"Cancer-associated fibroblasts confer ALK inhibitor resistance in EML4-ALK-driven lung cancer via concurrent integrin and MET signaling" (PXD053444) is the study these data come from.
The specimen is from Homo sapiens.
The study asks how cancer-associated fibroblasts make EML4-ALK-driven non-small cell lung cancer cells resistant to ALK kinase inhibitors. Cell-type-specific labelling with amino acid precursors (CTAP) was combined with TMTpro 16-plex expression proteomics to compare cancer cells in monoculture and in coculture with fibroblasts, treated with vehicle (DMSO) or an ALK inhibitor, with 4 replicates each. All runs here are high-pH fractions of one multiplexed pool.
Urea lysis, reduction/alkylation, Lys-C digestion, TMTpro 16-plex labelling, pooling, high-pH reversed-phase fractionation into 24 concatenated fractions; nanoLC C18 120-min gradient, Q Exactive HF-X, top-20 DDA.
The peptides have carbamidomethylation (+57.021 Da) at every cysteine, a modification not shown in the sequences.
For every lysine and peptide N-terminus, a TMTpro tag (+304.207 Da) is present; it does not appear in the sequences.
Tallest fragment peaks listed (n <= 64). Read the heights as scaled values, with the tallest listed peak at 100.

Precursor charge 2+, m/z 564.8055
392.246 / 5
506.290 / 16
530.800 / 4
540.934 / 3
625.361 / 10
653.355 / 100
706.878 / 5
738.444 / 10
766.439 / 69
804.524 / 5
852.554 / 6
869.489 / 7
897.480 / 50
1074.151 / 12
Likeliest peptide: SNFIMVN
Confidence: very strong
Mods: only the fixed ones
Formula: C44[13C]7H82N10[15N]2O14S
Monoisotopic mass: 1127.5970 Da
Precursor error: -0.5 ppm
Backbone bonds with an ion: 5 of 6
Taxon: Homo sapiens
Order taken from the database: V6-N7
Peak assignments:
ion	m/z
b3	653.355
b4	766.439
b5	897.480
b2	506.290
a4	738.444
a3	625.361
a5	869.489
b1	392.246